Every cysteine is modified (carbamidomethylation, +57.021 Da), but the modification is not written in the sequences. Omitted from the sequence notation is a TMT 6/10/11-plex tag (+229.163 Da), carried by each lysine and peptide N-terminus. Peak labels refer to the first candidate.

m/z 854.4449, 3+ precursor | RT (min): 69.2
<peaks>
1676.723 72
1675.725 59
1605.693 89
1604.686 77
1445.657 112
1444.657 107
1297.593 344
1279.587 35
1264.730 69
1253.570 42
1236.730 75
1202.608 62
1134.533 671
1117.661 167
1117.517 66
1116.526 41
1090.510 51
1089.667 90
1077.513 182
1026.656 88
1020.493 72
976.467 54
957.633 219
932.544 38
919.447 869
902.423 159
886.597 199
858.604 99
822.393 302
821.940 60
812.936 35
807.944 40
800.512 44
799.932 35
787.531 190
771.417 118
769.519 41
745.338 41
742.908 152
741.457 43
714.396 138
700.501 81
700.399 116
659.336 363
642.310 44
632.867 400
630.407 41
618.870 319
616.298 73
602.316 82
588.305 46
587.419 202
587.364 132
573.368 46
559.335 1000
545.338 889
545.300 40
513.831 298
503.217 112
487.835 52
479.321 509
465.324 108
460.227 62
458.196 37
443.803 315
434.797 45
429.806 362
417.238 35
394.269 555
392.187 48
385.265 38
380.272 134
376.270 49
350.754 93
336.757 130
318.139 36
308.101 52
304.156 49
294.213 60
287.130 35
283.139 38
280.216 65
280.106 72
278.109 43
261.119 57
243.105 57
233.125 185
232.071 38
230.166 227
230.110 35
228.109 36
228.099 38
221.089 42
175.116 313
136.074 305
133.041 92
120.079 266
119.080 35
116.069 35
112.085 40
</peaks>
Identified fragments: y1 at 175.116 | y2 at 304.156 | y3 at 417.238 | y4 at 545.300 | y5 at 602.316 | y6 at 659.336 | y7 at 822.393 | y8 at 919.447 | y8^2+ at 460.227 | y9 at 1020.493 | y10 at 1077.513 | y11 at 1134.533 | y12 at 1297.593 | y13 at 1444.657 | y14 at 1604.686 | y15 at 1675.725 | b1 at 587.419 | b1^2+ at 294.213 | b2 at 700.501 | b2^2+ at 350.754 | b3 at 787.531 | b3^2+ at 394.269 | b4 at 886.597 | b4^2+ at 443.803 | b5 at 957.633 | b5^2+ at 479.321 | b6 at 1117.661 | b6^2+ at 559.335 | b7 at 1264.730 | b7^2+ at 632.867 | b8^2+ at 714.396 | b9^2+ at 742.908 | b10^2+ at 771.417 | b11^2+ at 821.940 | y2-NH3 at 287.130 | y6-NH3 at 642.310 | y8-NH3 at 902.423 | y11-H2O at 1116.526 | y11-NH3 at 1117.517 | y12-H2O at 1279.587 | b3-H2O at 769.519 | b3-H2O^2+ at 385.265 | b4-H2O^2+ at 434.797 | b11-H2O^2+ at 812.936 | a4 at 858.604 | a6 at 1089.667 | a7 at 1236.730 | internal YG at 221.089 | internal AC at 232.071 | internal PY-CO at 233.125 | internal GGQ at 243.105 | internal PY at 261.119 | internal YGG at 278.109 | internal CF-CO at 280.106 | internal CF at 308.101 | internal PYG at 318.139 | internal PYGGQ at 503.217 | internal PYGGQI at 616.298 | immonium R-NH3 at 112.085 | immonium F at 120.079 | immonium C(cam) at 133.041 | immonium Y at 136.074 | whole tag at 230.166 | y13 isotope at 1445.657 | y14 isotope at 1605.693 | y15 isotope at 1676.723
Assignment: KLSVACFYGGTPYGGQIER
Probability: 99%
Precursor mass error: -15.0 ppm
Share of listed intensity explained: 75%
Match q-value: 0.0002
Observed mass: 2560.313 Da
Order taken from the database: none

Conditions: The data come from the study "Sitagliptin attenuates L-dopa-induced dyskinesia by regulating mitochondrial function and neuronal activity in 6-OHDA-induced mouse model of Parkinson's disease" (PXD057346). The sample was sourced from Mus musculus. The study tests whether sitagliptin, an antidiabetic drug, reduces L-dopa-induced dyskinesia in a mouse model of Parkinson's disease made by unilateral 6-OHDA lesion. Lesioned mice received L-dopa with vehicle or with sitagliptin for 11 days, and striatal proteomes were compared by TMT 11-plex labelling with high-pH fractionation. Enzymatic digestion was performed using trypsin. Fragmentation was carried out by HCD, with Orbitrap Exploris 240 as the instrument.